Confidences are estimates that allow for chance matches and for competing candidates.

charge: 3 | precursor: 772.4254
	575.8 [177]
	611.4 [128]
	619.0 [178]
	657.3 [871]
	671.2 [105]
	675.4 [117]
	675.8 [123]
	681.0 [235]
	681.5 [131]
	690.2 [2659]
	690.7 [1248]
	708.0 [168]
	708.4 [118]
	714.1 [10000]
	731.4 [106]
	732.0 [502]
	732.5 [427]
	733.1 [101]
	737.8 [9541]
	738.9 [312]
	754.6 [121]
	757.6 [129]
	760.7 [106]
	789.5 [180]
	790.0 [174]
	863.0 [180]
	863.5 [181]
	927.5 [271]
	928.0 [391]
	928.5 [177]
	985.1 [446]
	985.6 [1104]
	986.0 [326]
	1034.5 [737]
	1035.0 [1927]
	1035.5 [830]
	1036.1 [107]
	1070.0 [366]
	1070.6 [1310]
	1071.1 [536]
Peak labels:
732.0,b7++
927.5,b10++ +DFE
985.1,b11++ +D
1035.0,b12++ +V
1070.6,b13++ +A
Best candidate: (+304.21)-LK(+304.21)ELEQIDFEDVAAS
Certainty: 90%
Mods: a TMTpro tag on the N-terminus and a TMTpro tag on K2
Elemental formula: C91[13C]14H169N19[15N]4O34
Explained intensity: 12%
Bonds covered: 5 of 14
Source protein: Small ribosomal subunit protein uS2 (rpsB, A0A291QG86)
Residues: 114-128
Cleavage: one end was not made by the enzyme
Order not shown by the fragments: L1-I7, D8-E10, A14-S15

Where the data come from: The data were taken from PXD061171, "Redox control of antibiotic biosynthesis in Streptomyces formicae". Sample organism: Streptomyces formicae. Conditions of this sample: material: whole-cell biomass; medium: SFM agar; time: 5 days growth. Digestion of the proteins employed trypsin. Recorded with CID fragmentation (instrument: Orbitrap Eclipse). The fragment scans are low resolution (about ±0.5 m/z).